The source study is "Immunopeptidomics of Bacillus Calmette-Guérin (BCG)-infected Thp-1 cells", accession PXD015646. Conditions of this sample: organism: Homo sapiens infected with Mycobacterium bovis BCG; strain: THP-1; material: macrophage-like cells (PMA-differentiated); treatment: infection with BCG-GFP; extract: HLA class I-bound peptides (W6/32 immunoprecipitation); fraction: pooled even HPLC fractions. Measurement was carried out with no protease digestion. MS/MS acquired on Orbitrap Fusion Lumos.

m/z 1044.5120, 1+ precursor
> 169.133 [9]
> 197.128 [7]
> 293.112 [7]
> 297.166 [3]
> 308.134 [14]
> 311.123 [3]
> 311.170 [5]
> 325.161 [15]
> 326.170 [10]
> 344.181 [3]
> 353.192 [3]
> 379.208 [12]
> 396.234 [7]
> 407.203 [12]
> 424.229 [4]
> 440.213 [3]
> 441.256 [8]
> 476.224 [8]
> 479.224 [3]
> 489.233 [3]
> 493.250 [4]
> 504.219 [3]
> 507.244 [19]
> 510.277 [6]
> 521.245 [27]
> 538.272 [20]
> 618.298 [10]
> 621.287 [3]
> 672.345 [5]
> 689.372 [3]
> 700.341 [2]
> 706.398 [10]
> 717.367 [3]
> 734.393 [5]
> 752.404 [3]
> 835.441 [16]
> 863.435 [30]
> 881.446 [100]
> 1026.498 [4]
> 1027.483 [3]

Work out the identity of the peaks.
mz,ion
311.123,y2
507.244,y4
621.287,y5
325.161,b3
424.229,b4
538.272,b5
734.393,b7
863.435,b8
293.112,y2-H2O
489.233,y4-H2O
407.203,b4-NH3
521.245,b5-NH3
618.298,b6-NH3
717.367,b7-NH3
297.166,a3
396.234,a4
510.277,a5
706.398,a7
835.441,a8
1026.498,p-H2O
1027.483,p-NH3
311.170,internal-VNP
326.170,internal-PVE
440.213,internal-NPVE

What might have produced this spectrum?
[Gln->pyro-Glu]-QGRVNPVEY (prob. 99%)

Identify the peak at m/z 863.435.
At m/z 863.435: b8, corresponding to the first 8 residues (QGRVNPVE), charge 1+.

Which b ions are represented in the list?
b3, b4, b5, b7 and b8.

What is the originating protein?
Sphingomyelin phosphodiesterase 4 (SMPD4, Q9NXE4, Homo sapiens), residues 111 to 119.